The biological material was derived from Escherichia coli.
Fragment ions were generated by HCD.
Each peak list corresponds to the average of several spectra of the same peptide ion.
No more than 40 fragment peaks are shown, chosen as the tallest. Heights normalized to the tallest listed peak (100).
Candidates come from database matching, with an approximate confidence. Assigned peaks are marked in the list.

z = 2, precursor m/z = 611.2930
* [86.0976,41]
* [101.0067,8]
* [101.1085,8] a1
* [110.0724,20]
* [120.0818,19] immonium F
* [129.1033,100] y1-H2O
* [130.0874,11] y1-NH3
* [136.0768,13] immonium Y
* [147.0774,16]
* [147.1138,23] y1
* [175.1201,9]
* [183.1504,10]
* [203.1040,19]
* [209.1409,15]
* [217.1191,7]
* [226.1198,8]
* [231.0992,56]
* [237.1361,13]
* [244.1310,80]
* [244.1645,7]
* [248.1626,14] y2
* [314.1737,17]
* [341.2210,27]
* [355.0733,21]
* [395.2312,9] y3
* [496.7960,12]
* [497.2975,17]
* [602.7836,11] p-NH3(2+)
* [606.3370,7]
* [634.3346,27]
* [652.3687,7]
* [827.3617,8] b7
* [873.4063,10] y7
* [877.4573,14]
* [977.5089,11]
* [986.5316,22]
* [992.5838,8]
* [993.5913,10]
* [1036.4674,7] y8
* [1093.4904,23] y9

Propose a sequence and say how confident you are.
KGYFDSEFTK
Posterior probability: 0.99